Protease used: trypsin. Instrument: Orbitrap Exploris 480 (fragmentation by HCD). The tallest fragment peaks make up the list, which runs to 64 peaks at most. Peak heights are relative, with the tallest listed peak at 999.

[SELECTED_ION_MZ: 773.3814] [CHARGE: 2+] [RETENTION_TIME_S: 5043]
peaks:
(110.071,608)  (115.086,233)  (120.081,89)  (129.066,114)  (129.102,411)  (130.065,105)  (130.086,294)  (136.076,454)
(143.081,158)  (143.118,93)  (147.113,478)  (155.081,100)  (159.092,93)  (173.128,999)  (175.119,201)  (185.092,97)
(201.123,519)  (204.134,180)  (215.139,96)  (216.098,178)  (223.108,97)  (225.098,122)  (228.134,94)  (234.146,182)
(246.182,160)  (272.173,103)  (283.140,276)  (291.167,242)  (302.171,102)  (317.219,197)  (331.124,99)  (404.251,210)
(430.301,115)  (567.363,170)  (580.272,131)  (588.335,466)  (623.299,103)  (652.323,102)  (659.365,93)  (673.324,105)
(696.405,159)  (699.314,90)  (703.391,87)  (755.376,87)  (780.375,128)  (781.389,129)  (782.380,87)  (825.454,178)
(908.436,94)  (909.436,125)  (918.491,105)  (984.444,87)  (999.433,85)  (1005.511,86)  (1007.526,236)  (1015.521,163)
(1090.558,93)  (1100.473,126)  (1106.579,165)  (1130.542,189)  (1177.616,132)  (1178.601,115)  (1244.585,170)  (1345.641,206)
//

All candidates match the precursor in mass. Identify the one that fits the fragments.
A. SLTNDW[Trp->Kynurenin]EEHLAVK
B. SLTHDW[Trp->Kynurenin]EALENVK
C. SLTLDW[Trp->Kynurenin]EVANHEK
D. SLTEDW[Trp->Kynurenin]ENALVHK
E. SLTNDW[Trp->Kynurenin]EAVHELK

Choice A, SLTNDW[Trp->Kynurenin]EEHLAVK. In terms of matched b and y ions, the counts are 14 for A, 7 for B, 6 for C, 7 for D and 10 for E.

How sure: 90%
Peak labels: 110.071: imm H; 129.102: y1-18; 130.086: y1-17; 147.113: y1; 159.092: imm W; 173.128: a2; 201.123: b2; 215.139: int(LT); 216.098: int(TN); 246.182: y2; 302.171: b3; 317.219: y3; 331.124: int(TND); 430.301: y4; 567.363: y5; 673.324: y11(2+); 696.405: y6; 825.454: y7; 1015.521: y8; 1130.542: y9; 1244.585: y10; 1345.641: y11